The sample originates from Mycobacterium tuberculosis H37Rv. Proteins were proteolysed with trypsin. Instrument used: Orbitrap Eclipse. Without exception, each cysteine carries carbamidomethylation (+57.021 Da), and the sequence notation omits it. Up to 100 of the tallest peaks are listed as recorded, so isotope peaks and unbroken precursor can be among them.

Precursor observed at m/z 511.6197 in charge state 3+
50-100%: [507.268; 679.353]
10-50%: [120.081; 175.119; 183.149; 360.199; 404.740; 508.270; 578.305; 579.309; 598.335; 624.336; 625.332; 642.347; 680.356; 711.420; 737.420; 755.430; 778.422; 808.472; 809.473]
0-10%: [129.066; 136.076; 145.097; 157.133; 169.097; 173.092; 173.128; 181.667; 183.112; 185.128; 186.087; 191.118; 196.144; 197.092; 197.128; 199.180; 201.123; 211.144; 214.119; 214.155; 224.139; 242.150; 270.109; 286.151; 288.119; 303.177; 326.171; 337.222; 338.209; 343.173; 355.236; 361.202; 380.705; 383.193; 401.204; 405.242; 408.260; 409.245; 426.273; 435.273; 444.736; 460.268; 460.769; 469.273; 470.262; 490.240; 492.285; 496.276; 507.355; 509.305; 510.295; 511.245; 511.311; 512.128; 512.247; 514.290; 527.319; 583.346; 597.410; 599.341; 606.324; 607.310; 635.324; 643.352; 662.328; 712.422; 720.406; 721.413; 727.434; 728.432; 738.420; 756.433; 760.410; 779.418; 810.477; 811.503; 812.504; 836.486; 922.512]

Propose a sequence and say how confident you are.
{"QILATDIVTAFGQR": "99%"}

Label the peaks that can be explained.
175.119 is y1, 303.177 is y2, 360.199 is y3, 507.268 is y4, 578.305 is y5, 679.353 is y6, 778.422 is y7, 242.150 is b2, 355.236 is b3, 426.273 is b4, 527.319 is b5, 642.347 is b6, 755.430 is b7, 286.151 is y2-NH3, 343.173 is y3-NH3, 490.240 is y4-NH3, 662.328 is y6-NH3, 760.410 is y7-H2O, 380.705 is y7-H2O++, 224.139 is b2-H2O, 337.222 is b3-H2O, 338.209 is b3-NH3, 408.260 is b4-H2O, 409.245 is b4-NH3, 509.305 is b5-H2O, 624.336 is b6-H2O, 737.420 is b7-H2O, 836.486 is b8-H2O, 214.155 is a2, 727.434 is a7, 145.097 is internal-AT-CO, 157.133 is internal-LA-CO, 173.092 is internal-AT, 173.128 is internal-VT-CO, 183.112 is internal-VT-H2O, 185.128 is internal-LA, 186.087 is internal-GQ, 201.123 is internal-VT, 270.109 is internal-ATD-H2O, 288.119 is internal-ATD, 401.204 is internal-LATD, 120.081 is imm(F), 361.202 is y3 isotope, 508.270 is y4 isotope, 579.309 is y5 isotope, 643.352 is b6 isotope, 680.356 is y6 isotope, 728.432 is a7 isotope, 738.420 is b7-H2O isotope, 756.433 is b7 isotope, 779.418 is y7 isotope
Probable second peptide in the scan: VNPLYFLR/2 at m/z 511.30, with 214.119 is b2, 435.273 is y3, 598.335 is y4, 711.420 is y5, 808.472 is y6, 922.512 is y7